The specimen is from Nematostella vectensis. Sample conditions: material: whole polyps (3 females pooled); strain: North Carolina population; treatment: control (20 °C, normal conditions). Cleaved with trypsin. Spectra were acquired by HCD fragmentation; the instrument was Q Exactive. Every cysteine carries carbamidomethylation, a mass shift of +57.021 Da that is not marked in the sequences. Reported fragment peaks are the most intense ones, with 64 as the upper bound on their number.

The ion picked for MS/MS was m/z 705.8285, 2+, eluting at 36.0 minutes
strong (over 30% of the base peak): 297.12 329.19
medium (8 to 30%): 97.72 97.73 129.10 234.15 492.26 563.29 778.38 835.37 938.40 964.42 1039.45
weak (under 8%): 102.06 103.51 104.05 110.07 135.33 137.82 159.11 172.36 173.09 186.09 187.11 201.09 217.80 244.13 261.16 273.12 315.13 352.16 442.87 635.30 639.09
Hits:
- VSGQTCSQAYPGR, 99%
Modifications: only the fixed ones | Elemental formula: C57H91N19O21S | Explained intensity: 52% | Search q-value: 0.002 | Protein: Peptidase S1 domain-containing protein (NEMVEDRAFT_v1g124911, A7SNJ9) | Taxon: Nematostella vectensis | Observed mass: 1409.642 Da | Peptide ends: one end was not made by the enzyme | Order not shown by the fragments: V1-S2, S7-Q8, P11-R13
Labelled peaks:
329.19 y3
1039.45 y9
938.40 y8
492.26 y4
778.38 y7
563.29 y5
187.11 b2
244.13 b3
273.12 internal-SGQ
159.11 a2
186.09 internal-GQ